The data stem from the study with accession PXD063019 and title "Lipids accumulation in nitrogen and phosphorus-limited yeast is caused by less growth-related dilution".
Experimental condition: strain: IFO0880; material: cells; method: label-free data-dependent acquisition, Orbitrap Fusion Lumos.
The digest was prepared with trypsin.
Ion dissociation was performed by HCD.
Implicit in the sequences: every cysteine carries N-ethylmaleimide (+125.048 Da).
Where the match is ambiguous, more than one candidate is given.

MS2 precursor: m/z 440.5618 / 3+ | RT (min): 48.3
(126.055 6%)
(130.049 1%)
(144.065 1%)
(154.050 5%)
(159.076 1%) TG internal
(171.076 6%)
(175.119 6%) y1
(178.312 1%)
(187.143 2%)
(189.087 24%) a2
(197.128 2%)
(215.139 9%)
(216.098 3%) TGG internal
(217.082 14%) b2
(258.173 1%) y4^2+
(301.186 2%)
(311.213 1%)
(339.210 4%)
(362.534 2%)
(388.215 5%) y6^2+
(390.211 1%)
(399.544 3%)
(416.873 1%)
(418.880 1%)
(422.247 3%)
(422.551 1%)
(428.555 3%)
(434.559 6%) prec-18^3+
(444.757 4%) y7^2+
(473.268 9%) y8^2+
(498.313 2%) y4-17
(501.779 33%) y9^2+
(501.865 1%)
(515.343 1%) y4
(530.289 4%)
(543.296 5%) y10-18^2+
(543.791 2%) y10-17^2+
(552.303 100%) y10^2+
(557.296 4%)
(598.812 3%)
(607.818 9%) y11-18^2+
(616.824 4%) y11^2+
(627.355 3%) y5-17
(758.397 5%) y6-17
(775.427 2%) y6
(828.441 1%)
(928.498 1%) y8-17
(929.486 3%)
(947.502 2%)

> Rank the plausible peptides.
SETGGLMEALRR
Confidence in the match: 99%
Runners-up: none

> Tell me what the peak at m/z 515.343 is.
m/z 515.343 is assigned as y4, that is, the last 4 residues (ALRR), charge 1+.

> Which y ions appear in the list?
y1, y4, y6, y7, y8, y9, y10 and y11.